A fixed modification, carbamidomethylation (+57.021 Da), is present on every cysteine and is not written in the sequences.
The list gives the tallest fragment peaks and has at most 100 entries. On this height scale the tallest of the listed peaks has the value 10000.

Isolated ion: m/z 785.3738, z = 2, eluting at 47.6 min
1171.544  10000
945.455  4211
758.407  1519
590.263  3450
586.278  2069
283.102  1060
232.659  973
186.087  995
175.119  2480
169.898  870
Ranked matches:
#1 VGQNPEANAVYHDR - high
Mods: none
Formula: C66H100N22O23
Monoisotopic mass: 1568.7332 Da
Explained intensity: 84%
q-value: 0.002
From protein: Permease, YjgP/YjgQ family (SPO2454, Q5LQN4)
Residues: 217-230
Observed mass: 1568.733 Da
Fragment ions: y_10 (1171.54), y_8 (945.46), y_4 (590.26), y_1 (175.12), y_10²⁺ (586.28), int GQ (186.09)

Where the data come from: Species in the dataset: Alteromonas macleodii and Ruegeria pomeroyi DSS-3. Sample conditions: strain: DSS-3; material: cells; medium: acetate. Cleaved with trypsin. Spectrometer: Orbitrap Fusion.